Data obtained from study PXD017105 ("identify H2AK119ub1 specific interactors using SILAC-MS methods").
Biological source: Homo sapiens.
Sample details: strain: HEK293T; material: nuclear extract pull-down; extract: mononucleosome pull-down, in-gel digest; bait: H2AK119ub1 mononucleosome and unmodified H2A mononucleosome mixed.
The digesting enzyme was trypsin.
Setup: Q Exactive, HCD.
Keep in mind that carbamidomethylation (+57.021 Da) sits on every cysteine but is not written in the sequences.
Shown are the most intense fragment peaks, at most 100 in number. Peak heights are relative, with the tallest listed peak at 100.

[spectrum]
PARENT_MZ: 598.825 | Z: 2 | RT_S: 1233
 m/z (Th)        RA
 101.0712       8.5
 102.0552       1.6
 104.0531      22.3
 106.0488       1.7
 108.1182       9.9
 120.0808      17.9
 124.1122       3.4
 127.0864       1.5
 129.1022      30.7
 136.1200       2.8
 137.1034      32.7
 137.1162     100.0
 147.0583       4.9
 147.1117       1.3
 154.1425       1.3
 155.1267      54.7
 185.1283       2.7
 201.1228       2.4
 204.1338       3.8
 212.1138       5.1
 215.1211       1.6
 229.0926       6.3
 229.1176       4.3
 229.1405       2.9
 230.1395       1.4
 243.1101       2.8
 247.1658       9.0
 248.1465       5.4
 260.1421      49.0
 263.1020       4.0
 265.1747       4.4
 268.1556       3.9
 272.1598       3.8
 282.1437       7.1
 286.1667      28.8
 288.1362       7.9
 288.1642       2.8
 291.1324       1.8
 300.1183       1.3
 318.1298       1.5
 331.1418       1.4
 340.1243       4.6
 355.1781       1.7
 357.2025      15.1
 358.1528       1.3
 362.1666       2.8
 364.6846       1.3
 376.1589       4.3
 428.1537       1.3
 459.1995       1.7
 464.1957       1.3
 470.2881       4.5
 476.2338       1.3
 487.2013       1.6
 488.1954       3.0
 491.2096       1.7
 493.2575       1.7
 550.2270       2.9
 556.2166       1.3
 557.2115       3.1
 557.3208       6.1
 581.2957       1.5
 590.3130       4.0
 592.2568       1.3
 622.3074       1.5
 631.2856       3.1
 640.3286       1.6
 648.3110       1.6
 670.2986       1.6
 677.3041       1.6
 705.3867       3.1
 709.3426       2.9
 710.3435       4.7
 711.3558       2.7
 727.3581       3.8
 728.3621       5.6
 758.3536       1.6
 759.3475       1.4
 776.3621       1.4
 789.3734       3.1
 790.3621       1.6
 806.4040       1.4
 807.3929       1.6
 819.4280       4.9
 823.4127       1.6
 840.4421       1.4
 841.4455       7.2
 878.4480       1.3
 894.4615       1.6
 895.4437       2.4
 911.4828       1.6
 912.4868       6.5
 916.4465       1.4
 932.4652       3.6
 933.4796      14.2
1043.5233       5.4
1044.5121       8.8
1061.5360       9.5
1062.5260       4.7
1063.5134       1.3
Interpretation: K[Label:13C(6)15N(2)]QNNFSLAMK[Label:13C(6)15N(2)] (high)
Modified residues: a heavy SILAC label on K1 and a heavy SILAC label on K10 | Matched intensity: 48% | Bond coverage: 7 of 9 | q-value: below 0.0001 | Protein: DNA-dependent protein kinase catalytic subunit (PRKDC, P78527) | Location: 3248-3257
Interpreted peaks: 101.07 (Q immonium); 104.05 (M immonium); 120.08 (F immonium); 137.12 (y1-H2O); 155.13 (y1); 247.17 (b2-H2O); 248.15 (b2-NH3); 265.17 (b2); 268.16 (y2-H2O); 272.16 (internal SLA); 286.17 (y2); 355.18 (b6-H2O^2); 357.20 (y3); 376.16 (internal NNF); 470.29 (y4); 476.23 (b4-NH3); 493.26 (b4); 557.32 (y5); 590.31 (precursor-NH3^2); 640.33 (b5); 709.34 (b6-H2O); 727.36 (b6); 823.41 (b7-NH3); 840.44 (b7); 894.46 (b8-NH3); 911.48 (b8); 932.47 (y8)